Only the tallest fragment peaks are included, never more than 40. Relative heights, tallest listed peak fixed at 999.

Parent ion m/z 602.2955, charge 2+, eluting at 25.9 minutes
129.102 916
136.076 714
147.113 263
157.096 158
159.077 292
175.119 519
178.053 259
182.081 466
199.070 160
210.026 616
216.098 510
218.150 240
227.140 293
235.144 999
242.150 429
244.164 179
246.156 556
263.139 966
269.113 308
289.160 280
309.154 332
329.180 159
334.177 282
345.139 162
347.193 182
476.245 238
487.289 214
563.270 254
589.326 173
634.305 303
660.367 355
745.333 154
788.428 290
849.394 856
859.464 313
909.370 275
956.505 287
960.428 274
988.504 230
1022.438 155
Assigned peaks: 147.113 (y_1+) | 218.150 (y_2+) | 347.193 (y_3+) | 563.270 (y_5+) | 634.305 (y_6+) | 849.394 (y_8+) | 227.140 (b_2+) | 129.102 (y_1-H2O+) | 329.180 (y_3-H2O+) | 745.333 (y_7-NH3+) | 960.428 (y_9-NH3+)
Best candidate: (+42.01)-ALQSQASEEAK
Probability correct: 99%
Formula: C49H82N14O21
Calculated mass: 1202.5779 Da
Share of listed intensity explained: 27%
Backbone bonds with an ion: 7 of 10
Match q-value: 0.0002
From protein: Monocarboxylate transporter 8 (SLC16A2, P36021)
Position in protein: 2-12
Organism: Homo sapiens
Observed mass: 1202.576 Da
Order not shown by the fragments: A1-L2, S4-Q5, S7-E8
Probably mixed in: TNEAQAIETAR (2+, m/z 602.30): 175.119 (y_1+) | 216.098 (b_2+) | 246.156 (y_2+) | 345.139 (b_3+) | 476.245 (y_4+) | 660.367 (y_6+) | 788.428 (y_7+) | 859.464 (y_8+) | 988.504 (y_9+)

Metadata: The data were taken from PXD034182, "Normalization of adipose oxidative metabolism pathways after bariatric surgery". The analysed material came from Homo sapiens. Sample details: material: subcutaneous abdominal adipose tissue; clinical group: morbid obesity; time: baseline (at surgery). Digestion: trypsin. The instrument in this experiment was Q Exactive HF; ions were fragmented by HCD.